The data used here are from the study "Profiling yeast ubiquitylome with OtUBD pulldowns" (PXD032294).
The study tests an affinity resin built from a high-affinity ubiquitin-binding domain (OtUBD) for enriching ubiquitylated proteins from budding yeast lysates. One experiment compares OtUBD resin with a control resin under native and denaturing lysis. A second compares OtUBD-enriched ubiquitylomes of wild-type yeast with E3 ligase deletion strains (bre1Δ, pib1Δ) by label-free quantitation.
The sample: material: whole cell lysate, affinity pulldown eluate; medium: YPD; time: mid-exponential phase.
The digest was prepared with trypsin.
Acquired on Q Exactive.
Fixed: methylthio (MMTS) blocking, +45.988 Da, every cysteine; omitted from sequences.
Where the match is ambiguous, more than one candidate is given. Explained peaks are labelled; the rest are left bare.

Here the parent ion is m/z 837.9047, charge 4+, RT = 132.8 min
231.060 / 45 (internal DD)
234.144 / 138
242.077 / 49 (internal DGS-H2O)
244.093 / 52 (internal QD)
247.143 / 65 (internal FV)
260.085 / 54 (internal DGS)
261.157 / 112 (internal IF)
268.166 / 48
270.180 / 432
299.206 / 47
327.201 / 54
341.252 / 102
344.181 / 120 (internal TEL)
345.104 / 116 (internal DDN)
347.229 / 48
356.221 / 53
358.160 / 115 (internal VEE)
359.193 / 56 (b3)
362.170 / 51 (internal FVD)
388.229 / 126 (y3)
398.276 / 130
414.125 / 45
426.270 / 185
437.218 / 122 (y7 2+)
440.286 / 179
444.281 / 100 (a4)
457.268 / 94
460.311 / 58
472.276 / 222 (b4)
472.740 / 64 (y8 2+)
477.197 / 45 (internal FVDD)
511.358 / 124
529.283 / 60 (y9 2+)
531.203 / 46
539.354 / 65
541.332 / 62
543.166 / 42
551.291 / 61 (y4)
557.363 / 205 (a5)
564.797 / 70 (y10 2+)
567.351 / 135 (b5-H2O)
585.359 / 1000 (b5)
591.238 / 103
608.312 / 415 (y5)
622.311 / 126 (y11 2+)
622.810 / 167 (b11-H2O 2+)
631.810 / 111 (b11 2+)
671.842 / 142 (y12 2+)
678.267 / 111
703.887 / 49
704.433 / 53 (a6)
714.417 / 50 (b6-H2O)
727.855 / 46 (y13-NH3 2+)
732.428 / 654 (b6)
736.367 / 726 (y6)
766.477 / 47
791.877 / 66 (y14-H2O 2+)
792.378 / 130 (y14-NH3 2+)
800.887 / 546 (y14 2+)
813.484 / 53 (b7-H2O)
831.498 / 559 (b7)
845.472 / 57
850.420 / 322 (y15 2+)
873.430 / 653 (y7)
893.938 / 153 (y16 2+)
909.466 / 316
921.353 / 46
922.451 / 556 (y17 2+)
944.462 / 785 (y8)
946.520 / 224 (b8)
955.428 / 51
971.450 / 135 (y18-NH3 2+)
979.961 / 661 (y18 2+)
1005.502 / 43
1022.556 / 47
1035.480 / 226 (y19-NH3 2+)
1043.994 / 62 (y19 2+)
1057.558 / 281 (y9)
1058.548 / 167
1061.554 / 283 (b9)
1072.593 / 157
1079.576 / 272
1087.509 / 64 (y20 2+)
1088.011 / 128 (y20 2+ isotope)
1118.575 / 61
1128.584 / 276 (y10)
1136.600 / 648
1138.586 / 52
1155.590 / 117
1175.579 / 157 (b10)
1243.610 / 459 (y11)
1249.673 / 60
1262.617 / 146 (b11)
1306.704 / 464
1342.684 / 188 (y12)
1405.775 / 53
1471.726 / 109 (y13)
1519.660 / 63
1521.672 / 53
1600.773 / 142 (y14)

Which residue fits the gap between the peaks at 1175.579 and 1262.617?
They sit 87.038 apart, and that matches serine (S) (residue mass 87.032).

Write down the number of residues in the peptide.
The peptide is 30 residues long.

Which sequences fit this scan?
KTELIFVDDNSQDGSVEEVDALAHQGYNVR
Confidence in the match: 99%
Also possible: none in contention

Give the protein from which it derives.
Dolichol-phosphate mannosyltransferase (DPM1, P14020), residues 36 to 65.